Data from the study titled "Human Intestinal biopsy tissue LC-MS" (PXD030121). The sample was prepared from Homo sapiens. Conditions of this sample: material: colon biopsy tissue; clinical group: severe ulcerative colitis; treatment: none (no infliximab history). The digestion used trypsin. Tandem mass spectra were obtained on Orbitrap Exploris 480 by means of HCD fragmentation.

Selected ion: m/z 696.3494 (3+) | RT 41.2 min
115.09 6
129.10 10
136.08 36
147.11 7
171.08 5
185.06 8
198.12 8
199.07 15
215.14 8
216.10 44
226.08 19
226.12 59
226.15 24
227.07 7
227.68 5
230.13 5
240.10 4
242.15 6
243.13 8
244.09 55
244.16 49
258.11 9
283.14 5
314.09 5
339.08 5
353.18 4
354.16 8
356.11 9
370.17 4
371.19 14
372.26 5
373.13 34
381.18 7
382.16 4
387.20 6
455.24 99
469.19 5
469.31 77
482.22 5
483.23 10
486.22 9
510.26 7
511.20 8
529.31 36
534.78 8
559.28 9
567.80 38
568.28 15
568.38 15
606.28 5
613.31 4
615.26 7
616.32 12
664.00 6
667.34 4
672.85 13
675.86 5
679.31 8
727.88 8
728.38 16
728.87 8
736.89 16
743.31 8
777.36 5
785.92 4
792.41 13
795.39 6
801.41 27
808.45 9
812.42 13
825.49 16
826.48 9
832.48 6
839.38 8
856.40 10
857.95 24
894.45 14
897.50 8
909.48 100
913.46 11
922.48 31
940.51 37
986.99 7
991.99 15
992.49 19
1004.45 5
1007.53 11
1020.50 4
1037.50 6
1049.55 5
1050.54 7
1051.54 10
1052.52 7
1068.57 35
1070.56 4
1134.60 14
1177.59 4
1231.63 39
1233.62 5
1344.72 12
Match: NEELEQLYQDQEVPKPK
Reliability: almost certain, 99%
Other candidates: none
Calculated mass: 2086.0219 Da
Explained intensity: 54%
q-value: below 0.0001
Neutral mass: 2086.026 Da
Peak labels: y1 147.11, y2 244.16, y3 372.26, y4 469.31, y5 568.38, y7 825.49, y8 940.51, y9 1068.57, y9 2+ 534.78, y10 1231.63, y10 2+ 616.32, y11 1344.72, y11 2+ 672.85, y12 2+ 736.89, y13 2+ 801.41, y14 2+ 857.95, y15 2+ 922.48, y16 2+ 986.99, b2 244.09, b3 373.13, b4 486.22, b5 615.26, b6 743.31, b7 856.40, y1-H2O 129.10, y2-H2O 226.15, y7-NH3 808.45, y9-H2O 1050.54, y9-NH3 1051.54, y12-H2O 2+ 727.88, y12-NH3 2+ 728.38, y13-H2O 2+ 792.41, y15-H2O 2+ 913.46, b2-H2O 226.08, b2-NH3 227.07, b3-NH3 356.11, b4-NH3 469.19, b7-NH3 839.38, a2 216.10, int. EL-CO 215.14, int. QL 242.15, int. EL 243.13, int. LEQ-H2O 353.18, int. LEQ 371.19, immonium Y 136.08